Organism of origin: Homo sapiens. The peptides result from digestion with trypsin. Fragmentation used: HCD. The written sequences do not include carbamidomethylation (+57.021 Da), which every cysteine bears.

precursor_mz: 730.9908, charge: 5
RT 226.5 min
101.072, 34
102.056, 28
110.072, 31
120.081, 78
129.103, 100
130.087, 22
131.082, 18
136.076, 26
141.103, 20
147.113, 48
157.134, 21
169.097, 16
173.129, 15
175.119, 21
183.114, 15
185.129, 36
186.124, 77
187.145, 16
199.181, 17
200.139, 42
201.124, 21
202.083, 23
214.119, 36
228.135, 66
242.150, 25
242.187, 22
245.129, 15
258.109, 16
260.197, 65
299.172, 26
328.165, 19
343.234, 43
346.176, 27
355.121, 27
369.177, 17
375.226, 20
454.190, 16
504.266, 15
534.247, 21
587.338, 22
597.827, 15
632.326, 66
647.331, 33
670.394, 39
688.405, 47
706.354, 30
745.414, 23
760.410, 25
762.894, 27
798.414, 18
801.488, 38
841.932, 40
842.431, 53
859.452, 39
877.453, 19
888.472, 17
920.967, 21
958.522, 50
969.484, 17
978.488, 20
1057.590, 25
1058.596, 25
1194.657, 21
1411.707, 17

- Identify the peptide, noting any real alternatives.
  KLTPFTIQENLNLALNSASAIGCHVVNIGAEDLK (99%)

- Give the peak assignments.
  101.072 = imm. Q; 102.056 = imm. E; 110.072 = imm. H; 120.081 = imm. F; 129.103 = y1-18; 130.087 = y1-17; 147.113 = y1; 157.134 = LA-28 internal; 185.129 = LA internal; 186.124 = VN-28 internal; 200.139 = NL-28 internal; 202.083 = NS internal; 214.119 = VN internal; 228.135 = NL internal; 242.150 = IQ internal; 242.187 = b2; 245.129 = PF internal; 258.109 = QE internal; 260.197 = y2; 299.172 = NLA internal; 328.165 = TPF-18 internal; 343.234 = b3; 346.176 = TPF internal; 355.121 = GCH internal; 375.226 = y3; 454.190 = GCHV internal; 504.266 = y4; 597.827 = y11^2+; 632.326 = y6; 670.394 = b6-18; 688.405 = b6; 706.354 = y13^2+; 745.414 = y7; 762.894 = y14^2+; 798.414 = y15^2+; 801.488 = b7; 841.932 = y16^2+; 842.431 = y8-17; 859.452 = y8; 877.453 = y17^2+; 920.967 = y18^2+; 958.522 = y9; 969.484 = y19-17^2+; 1057.590 = y10; 1058.596 = b9; 1194.657 = y11; 1411.707 = y13

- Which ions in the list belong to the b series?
  b2, b3, b6, b7 and b9.